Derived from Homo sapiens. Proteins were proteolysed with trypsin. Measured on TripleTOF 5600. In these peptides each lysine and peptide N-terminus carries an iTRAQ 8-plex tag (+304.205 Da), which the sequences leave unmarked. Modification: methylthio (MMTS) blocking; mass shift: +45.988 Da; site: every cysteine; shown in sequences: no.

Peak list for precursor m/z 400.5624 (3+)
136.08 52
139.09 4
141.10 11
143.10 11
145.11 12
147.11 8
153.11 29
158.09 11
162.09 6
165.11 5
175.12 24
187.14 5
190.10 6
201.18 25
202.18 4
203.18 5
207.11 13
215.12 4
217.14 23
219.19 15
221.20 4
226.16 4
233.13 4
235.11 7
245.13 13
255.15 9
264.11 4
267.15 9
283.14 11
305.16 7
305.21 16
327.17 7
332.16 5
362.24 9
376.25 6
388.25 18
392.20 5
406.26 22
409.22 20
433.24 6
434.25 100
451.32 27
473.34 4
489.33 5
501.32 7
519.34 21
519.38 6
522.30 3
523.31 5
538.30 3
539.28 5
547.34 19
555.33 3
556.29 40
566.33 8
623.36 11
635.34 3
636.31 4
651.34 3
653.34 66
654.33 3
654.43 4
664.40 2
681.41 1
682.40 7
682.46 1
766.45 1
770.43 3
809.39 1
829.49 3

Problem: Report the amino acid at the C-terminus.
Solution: R, that is, arginine.

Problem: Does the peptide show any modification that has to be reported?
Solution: None to report.

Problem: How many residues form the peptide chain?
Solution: Its length is 7 residues.

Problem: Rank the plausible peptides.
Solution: ELPFSFR
Match probability: 0.95

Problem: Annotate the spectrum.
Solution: 158.09 y1-NH3, 175.12 y1, 207.11 internal-FS-CO, 217.14 internal-PF-CO, 235.11 internal-FS, 245.13 internal-PF, 305.16 y2-NH3, 305.21 intact tag, 327.17 y5 2+, 332.16 internal-PFS, 392.20 y3-NH3, 406.26 a1, 409.22 y3, 434.25 b1, 519.34 a2, 547.34 b2, 556.29 y4, 635.34 y5-H2O, 636.31 y5-NH3, 653.34 y5

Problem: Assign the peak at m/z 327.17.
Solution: At m/z 327.17: y5 2+, corresponding to the last 5 residues (PFSFR), charge 2+.

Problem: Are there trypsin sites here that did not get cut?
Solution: It has none.

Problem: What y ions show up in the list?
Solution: y1, y3, y4 and y5.